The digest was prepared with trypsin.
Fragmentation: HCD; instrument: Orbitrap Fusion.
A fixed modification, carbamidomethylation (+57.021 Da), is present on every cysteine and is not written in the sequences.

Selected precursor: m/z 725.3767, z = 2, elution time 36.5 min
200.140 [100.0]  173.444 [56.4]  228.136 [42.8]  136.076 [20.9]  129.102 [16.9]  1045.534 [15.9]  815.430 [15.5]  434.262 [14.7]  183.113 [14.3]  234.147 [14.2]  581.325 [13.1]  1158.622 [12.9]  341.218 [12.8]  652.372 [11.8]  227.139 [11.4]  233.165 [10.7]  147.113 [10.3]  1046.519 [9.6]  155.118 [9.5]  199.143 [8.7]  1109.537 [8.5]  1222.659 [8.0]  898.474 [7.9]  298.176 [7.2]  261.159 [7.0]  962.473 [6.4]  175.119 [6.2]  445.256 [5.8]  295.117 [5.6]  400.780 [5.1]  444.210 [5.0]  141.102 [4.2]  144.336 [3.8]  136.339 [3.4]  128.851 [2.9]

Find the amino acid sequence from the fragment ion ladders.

Neutral mass 1448.739 Da (precursor m/z 725.3767, 2+).

The y series is read from the C-terminus and starts from water plus a proton (19.018):
y1 147.113: +128.095 = K
y2 234.147: +87.034 = S
y4 434.262: +200.115 = a mass that would fit L/I + S, or T + V
y5 581.325: +147.063 = F
y6 652.372: +71.047 = A
y7 815.430: +163.058 = Y
y8 962.473: +147.043 = M(+15.99)
y9 1109.537: +147.064 = F
Gap from the last y ion to MH+: 340.21 = unidentified residues

Reading from the N-terminal end, the b series starts at a proton (1.007):
b2 228.136: +227.129 = a mass that would fit A + R, or L/I + N, or Q + V
b3 341.218: +113.082 = L/I

Result: (227.129 Da)LFM[Oxidation]YAF(200.115 Da)SK, incomplete where a mass is shown. Mass does not tell L from I, so L stands for either.

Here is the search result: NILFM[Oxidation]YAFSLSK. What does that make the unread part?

NI weighs 227.127, for the gap of 227.129.
SL weighs 200.116, for the gap of 200.115.
Its calculated mass is 1448.737 Da, and the precursor gives 1448.739.

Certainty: 0.99
Peak identities:
* 147.113 = y1
* 234.147 = y2
* 434.262 = y4
* 581.325 = y5
* 652.372 = y6
* 815.430 = y7
* 962.473 = y8
* 1109.537 = y9
* 228.136 = b2
* 341.218 = b3
* 129.102 = y1-18
* 898.474 = y8-64
* 1045.534 = y9-64
* 1158.622 = y10-64
* 200.140 = a2
* 233.165 = int LF-28
* 261.159 = int LF
* 136.076 = immonium Y